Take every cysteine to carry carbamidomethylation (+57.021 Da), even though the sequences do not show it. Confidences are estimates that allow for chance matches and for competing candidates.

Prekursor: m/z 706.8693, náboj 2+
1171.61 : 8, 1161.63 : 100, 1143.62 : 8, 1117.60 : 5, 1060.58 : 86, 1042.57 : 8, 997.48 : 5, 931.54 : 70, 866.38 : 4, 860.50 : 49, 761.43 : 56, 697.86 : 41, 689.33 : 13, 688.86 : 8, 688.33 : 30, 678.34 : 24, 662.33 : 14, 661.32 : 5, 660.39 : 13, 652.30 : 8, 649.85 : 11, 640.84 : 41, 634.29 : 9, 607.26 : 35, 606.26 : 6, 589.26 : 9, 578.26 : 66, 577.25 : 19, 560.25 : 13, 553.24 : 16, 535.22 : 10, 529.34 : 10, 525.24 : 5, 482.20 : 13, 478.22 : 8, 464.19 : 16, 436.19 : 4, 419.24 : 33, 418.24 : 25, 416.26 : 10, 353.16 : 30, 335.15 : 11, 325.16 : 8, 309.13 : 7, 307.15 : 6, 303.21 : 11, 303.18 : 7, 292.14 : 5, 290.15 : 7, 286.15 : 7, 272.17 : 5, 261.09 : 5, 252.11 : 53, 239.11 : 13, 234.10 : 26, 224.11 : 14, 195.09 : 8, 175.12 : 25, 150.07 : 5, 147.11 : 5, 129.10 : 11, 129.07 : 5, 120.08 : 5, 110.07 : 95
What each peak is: 175.12 is y1 | 303.18 is y2 | 416.26 is y3 | 529.34 is y4 | 660.39 is y5 | 761.43 is y6 | 860.50 is y7 | 931.54 is y8 | 1060.58 is y9 | 1161.63 is y10 | 649.85 is y11++ | 252.11 is b3 | 353.16 is b4 | 482.20 is b5 | 553.24 is b6 | 652.30 is b7 | 997.48 is b10 | 286.15 is y2-NH3 | 1042.57 is y9-H2O | 1143.62 is y10-H2O | 640.84 is y11-H2O++ | 234.10 is b3-H2O | 335.15 is b4-H2O | 464.19 is b5-H2O | 535.22 is b6-H2O | 634.29 is b7-H2O | 866.38 is b9-H2O | 224.11 is a3 | 325.16 is a4 | 525.24 is a6 | 697.86 is prec-H2O++ | 195.09 is internal GH | 239.11 is internal HT | 110.07 is Imm-H
Likeliest peptide: GGHTEAVTMLLQR, very strong, 99%
Share of listed intensity explained: 69%; Order not fixed by the main ion series: none

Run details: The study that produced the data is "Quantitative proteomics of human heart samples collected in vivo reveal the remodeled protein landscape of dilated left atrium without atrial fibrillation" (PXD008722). This one is from Homo sapiens. Peptides were produced with trypsin as the protease. Fragment spectra were generated by HCD and measured on Q Exactive.